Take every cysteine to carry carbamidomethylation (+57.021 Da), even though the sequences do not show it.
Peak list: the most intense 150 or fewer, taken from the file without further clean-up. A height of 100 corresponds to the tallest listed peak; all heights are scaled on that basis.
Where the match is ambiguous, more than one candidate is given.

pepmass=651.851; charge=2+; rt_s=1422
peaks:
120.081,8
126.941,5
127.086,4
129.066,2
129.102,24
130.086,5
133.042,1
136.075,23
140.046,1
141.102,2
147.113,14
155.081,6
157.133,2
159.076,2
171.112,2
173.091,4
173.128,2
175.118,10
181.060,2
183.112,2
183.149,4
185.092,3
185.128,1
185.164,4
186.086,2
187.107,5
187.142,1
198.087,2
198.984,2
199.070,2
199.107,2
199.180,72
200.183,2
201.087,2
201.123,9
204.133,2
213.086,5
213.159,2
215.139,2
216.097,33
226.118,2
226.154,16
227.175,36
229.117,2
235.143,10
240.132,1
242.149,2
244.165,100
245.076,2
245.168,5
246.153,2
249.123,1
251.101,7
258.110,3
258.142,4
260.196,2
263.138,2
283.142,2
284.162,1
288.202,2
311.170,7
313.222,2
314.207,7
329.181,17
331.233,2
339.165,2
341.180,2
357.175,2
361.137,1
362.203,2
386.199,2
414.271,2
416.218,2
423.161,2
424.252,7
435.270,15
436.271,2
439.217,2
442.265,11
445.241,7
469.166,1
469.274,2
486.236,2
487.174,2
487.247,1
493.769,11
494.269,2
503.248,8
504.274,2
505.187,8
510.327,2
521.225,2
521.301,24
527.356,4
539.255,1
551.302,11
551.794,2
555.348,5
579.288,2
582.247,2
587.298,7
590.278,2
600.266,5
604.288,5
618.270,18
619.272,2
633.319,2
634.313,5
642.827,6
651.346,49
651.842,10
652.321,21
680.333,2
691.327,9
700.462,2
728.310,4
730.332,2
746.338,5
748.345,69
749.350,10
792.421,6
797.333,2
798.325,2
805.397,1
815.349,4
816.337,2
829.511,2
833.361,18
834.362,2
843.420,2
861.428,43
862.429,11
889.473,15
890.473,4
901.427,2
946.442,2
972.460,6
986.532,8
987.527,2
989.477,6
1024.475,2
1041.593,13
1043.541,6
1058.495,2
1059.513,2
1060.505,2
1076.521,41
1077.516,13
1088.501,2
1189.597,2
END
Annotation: 147.113: y1+, 244.165: y2+, 416.218: y4+, 503.248: y5+, 604.288: y6+, 691.327: y7+, 748.345: y8+, 861.428: y9+, 989.477: y10+, 1076.521: y11+, 1189.597: y12+, 227.175: b2+, 314.207: b3+, 442.265: b4+, 555.348: b5+, 129.102: y1-H2O+, 130.086: y1-NH3+, 226.154: y2-H2O+, 341.180: y3-H2O+, 730.332: y8-H2O+, 843.420: y9-H2O+, 972.460: y10-NH3+, 486.236: y10-H2O++, 1058.495: y11-H2O+, 424.252: b4-H2O+, 199.180: a2+, 414.271: a4+, 527.356: a5+, 651.842: p++, 171.112: internal-LG, 173.128: internal-LS-CO, 183.112: internal-LS-H2O, 185.092: internal-DP-CO, 198.087: internal-SQ-H2O, 201.123: internal-LS, 213.086: internal-DP, 216.097: internal-SQ, 240.132: internal-LGS-H2O, 242.149: internal-QL, 258.142: internal-LGS, 311.170: internal-LSQ-H2O, 329.181: internal-LSQ, 361.137: internal-TSGD, 386.199: internal-SQLG, 200.183: a2+ M+1, 245.168: y2+ M+1, 749.350: y8+ M+1, 862.429: y9+ M+1, 1077.516: y11+ M+1
Interpretation: LLSQLGSTSGDPK (confidence 99%)
Chemical formula: C55H95N15O21
Explained intensity: 57%
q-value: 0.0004
Order taken from the database: G10-D11

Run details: The protease here was trypsin. How were the ions fragmented? By HCD.